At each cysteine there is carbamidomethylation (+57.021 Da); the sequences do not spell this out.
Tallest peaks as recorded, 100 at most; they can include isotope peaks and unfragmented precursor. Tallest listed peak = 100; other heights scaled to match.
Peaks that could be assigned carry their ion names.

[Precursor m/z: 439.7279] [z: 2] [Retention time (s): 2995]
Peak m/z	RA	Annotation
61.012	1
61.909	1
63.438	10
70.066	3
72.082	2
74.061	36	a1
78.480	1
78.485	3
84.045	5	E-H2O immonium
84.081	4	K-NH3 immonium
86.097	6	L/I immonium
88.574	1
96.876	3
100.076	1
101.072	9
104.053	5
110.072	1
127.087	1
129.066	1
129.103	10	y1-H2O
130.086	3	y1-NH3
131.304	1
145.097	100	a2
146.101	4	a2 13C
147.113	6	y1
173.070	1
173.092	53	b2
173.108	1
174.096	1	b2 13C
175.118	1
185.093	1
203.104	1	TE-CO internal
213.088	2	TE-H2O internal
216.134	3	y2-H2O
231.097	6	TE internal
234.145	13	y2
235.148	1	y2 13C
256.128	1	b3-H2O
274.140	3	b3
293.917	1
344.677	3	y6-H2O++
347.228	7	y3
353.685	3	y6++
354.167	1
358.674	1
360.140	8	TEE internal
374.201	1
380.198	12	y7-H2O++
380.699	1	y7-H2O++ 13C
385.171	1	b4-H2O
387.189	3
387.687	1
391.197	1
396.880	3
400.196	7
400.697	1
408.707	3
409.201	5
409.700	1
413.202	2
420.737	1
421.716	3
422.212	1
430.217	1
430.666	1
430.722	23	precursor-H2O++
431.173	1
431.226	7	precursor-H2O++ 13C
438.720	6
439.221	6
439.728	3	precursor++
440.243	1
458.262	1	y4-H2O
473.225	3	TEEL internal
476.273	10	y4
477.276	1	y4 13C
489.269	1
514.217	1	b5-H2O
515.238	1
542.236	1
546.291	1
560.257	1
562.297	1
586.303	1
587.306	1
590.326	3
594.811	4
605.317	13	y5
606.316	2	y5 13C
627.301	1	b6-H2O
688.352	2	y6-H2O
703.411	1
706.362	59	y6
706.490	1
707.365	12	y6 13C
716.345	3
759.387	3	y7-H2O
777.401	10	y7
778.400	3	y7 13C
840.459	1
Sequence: TATEELSK (prob. 99%)
Chemical formula: C36H63N9O16
Monoisotopic mass: 877.4393 Da
Error: +2.2 ppm
Matched intensity: 79%
Bonds covered: 7 of 7
Measured neutral mass: 877.441 Da

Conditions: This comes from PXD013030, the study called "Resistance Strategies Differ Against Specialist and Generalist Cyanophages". Sample details: organism: Synechococcus; treatment: cyanophage infection. The peptides come from proteins digested with trypsin. How were the spectra acquired? On Q Exactive, using HCD.